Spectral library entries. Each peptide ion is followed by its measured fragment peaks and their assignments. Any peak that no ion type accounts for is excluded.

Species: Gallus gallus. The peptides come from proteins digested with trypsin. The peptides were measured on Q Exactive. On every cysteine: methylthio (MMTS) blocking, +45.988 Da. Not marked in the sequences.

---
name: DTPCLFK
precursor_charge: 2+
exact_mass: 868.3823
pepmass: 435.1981
mass_to_charge: [120.081,147.113,189.087,217.082,276.171,294.181,327.161,360.141,407.266,507.208,556.263,653.314]
y: [29,34,100,20,5,51,24,50,17,7,38,43]
annotation: ["imm(F)","y1","a2","b2","y2-H2O","y2","y5^2","int(PCL)","y3","int(PCLF)","y4","y5"]
Certainty: almost certain

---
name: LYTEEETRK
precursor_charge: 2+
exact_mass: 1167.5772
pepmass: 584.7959
mass_to_charge: [130.085,136.076,147.111,237.122,249.160,265.120,277.154,378.202,404.260,437.713,446.722,519.248,528.254,533.300,575.792,662.348,773.377,791.389,874.424,892.437,1037.494,1055.500]
y: [5,80,10,4,76,5,22,4,13,9,23,13,17,12,13,29,4,30,7,100,5,20]
annotation: ["y1-NH3","imm(Y)","y1","int(YT-CO)","a2","int(YT)","b2","b3","y3","y7-H2O^2","y7^2","y8-H2O^2","y8^2","y4","parent-H2O^2","y5","y6-H2O","y6","y7-H2O","y7","y8-H2O","y8"]
Certainty: almost certain

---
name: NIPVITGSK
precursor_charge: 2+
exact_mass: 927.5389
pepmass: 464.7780
mass_to_charge: [147.113,197.128,200.139,215.139,228.134,291.167,351.213,392.214,505.298,604.366,683.408,701.420]
y: [15,27,100,4,11,11,20,25,25,11,4,58]
annotation: ["y1","int(PV)","a2","int(IT)","b2","y3","y7^2","y4","y5","y6","y7-H2O","y7"]
Certainty: almost certain